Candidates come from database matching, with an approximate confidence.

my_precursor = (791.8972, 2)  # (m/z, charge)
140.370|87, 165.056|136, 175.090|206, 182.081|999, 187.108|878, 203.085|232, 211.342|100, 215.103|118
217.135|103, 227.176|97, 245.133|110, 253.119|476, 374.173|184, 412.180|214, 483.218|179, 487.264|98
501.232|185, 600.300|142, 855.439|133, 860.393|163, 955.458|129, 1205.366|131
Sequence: DVNTAVMELLIMAY
Confidence: 0.90
Runners-up: nothing close
Mods: none
Formula: C70H115N15O22S2
Calculated mass: 1581.7783 Da
Precursor error: +1.0 ppm
Cleavages seen: 5 of 13
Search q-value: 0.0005
Protein match: Phosphoribosyl pyrophosphate synthase-associated protein 1 (PRPSAP1, Q14558)
Protein's organism: Homo sapiens
Precursor neutral mass: 1581.780 Da
Termini: one end was not made by the enzyme
Marked peaks: 182.081 y1+, 253.119 y2+, 215.103 b2+, 501.232 b5+, 600.300 b6+, 412.180 b4-H2O+, 483.218 b5-H2O+, 955.458 b9-H2O+, 187.108 a2+, 175.090 internal MA-CO, 203.085 internal MA, 217.135 internal IM-CO, 227.176 internal LL, 245.133 internal IM, 374.173 internal MEL

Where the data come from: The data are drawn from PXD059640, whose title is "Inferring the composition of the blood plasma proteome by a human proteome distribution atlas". The sample was taken from Homo sapiens. Proteins were cut into peptides with trypsin. Measured on Q Exactive (HCD).